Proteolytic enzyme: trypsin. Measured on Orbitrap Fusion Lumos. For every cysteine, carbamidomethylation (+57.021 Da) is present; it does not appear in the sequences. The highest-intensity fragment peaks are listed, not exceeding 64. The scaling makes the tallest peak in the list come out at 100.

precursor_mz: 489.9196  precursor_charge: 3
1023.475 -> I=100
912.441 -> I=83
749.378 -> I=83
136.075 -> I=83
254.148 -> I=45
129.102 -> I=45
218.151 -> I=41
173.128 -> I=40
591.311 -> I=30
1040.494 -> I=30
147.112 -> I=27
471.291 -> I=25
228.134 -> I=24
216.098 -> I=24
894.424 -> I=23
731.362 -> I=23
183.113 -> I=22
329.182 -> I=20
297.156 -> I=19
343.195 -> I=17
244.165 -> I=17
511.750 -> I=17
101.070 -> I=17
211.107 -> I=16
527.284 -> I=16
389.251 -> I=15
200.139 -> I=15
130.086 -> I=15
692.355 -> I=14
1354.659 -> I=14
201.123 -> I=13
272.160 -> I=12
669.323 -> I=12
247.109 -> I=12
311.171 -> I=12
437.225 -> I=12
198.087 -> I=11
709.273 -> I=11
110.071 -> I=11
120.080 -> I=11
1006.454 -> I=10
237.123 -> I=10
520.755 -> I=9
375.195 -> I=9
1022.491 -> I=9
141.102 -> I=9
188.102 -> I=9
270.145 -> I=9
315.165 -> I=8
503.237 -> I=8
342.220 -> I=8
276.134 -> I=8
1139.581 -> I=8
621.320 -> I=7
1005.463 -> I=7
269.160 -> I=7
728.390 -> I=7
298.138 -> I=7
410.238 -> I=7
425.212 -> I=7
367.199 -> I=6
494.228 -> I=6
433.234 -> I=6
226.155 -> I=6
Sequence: INTVQYGTSDNKK, 99%
Mods: none | Formula: C62H102N18O23 | Calculated mass: 1466.7365 Da | Intensity explained: 72% | Cleavages seen: 10 of 12 | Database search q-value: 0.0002
Marked peaks: immonium Q (101.070) | y1-H2O (129.102) | y1-NH3 (130.086) | immonium Y (136.075) | y1 (147.112) | internal TV-CO (173.128) | internal TV-H2O (183.113) | internal NT-CO (188.102) | internal NT-H2O (198.087) | a2 (200.139) | internal TV (201.123) | b2-NH3 (211.107) | internal NT (216.098) | b2 (228.134) | internal NTV-H2O (297.156) | b3-H2O (311.171) | internal NTV (315.165) | b3 (329.182) | y7²⁺ (375.195) | y3 (389.251) | b4-H2O (410.238) | y9-H2O²⁺ (511.750) | y9²⁺ (520.755) | y5 (591.311) | y12-NH3²⁺ (669.323) | y6 (692.355) | y7-H2O (731.362) | y7 (749.378) | y8-H2O (894.424) | y8 (912.441) | y9-H2O (1022.491) | y9-NH3 (1023.475) | y9 (1040.494) | y10 (1139.581) | y12 (1354.659)